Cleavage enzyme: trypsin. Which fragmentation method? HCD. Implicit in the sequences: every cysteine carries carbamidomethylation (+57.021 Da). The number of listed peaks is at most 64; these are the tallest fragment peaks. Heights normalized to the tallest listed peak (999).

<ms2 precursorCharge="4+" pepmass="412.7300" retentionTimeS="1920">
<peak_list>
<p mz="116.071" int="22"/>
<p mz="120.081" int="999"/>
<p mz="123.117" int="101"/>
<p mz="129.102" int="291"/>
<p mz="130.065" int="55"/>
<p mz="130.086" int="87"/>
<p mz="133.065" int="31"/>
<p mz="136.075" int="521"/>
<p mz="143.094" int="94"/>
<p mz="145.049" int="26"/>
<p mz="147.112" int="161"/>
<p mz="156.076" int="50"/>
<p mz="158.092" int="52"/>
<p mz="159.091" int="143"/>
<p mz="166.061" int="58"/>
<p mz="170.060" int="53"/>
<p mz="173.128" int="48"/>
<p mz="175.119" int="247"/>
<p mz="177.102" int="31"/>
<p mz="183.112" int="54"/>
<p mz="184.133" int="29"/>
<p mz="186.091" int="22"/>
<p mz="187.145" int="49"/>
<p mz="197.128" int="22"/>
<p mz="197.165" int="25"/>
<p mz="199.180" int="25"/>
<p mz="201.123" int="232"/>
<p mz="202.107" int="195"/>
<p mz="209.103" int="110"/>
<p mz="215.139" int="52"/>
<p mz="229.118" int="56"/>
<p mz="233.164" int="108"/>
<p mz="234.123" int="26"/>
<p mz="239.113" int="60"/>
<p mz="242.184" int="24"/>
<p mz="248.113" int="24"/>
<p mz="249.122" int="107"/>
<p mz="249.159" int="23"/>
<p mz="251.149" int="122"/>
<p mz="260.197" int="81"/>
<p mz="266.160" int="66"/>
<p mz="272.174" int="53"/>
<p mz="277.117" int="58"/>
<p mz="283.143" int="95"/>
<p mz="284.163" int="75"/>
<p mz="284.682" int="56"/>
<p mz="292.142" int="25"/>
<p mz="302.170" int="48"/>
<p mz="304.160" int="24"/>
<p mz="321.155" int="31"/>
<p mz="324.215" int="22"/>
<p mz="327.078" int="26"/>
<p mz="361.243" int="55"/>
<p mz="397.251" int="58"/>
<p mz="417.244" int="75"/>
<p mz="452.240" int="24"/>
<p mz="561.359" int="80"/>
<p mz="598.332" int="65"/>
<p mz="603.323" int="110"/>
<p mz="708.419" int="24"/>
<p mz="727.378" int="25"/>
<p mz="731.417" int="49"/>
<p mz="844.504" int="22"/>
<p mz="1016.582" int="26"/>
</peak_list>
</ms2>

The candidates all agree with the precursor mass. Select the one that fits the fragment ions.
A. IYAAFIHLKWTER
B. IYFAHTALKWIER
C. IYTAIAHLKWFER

Final answer: B, IYFAHTALKWIER.

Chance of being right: 99%
Fragment annotation: 175.12 y1, 304.16 y2, 417.24 y3, 603.32 y4, 731.42 y5, 844.50 y6, 1016.58 y8, 158.09 y1-NH3, 249.16 a2, 209.10 int(AH), 239.11 int(HT), 242.18 int(LK), 120.08 imm F, 136.08 imm Y, 159.09 imm W